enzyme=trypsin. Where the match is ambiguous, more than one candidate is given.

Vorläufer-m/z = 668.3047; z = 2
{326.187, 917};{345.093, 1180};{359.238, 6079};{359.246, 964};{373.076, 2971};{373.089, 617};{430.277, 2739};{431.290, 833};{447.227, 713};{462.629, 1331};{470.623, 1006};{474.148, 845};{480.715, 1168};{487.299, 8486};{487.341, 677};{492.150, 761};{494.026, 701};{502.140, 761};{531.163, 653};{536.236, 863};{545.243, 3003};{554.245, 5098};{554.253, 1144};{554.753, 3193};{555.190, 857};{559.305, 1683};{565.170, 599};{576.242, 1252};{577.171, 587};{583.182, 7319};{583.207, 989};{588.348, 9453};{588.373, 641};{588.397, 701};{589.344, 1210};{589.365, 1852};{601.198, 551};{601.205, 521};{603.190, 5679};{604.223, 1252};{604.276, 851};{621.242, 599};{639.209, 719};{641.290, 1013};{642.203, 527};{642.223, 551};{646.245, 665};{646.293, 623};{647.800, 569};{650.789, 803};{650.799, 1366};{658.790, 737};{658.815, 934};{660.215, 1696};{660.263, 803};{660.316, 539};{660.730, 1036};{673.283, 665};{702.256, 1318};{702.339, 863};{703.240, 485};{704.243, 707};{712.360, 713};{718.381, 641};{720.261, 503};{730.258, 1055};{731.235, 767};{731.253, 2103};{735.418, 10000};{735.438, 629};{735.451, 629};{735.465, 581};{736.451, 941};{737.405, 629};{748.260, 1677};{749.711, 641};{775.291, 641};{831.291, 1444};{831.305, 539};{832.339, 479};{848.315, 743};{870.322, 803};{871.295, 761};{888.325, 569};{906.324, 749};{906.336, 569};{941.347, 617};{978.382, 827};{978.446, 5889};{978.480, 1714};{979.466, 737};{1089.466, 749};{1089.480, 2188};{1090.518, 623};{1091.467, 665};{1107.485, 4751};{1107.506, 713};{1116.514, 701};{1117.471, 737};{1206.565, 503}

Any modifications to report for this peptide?
Yes: phosphorylation on Y4.

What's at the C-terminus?
R, arginine.

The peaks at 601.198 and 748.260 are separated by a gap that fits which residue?
The spacing comes out at 147.062. That corresponds to phenylalanine (F), residue mass 147.068.

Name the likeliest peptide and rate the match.
- EVEY(+79.97)FTGALAR - 0.99

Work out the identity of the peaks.
y3 at 359.238, y4 at 430.277, y8-H2O^2+ at 480.715, y5 at 487.299, Y(+79.97)FT internal at 492.150, y9-H2O^2+ at 545.243, y9^2+ at 554.245, b4-H2O at 583.182, y6 at 588.348, b4 at 601.198, y7-NH3 at 718.381, a5 at 720.261, b5-H2O at 730.258, y7 at 735.418, b5 at 748.260, b6-H2O at 831.291, b7-H2O at 888.325, b7 at 906.324, y8 at 978.446, y9-H2O at 1089.480, y9 at 1107.485, y10 at 1206.565

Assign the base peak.
At m/z 735.418: y7, corresponding to the last 7 residues (FTGALAR), charge 1+.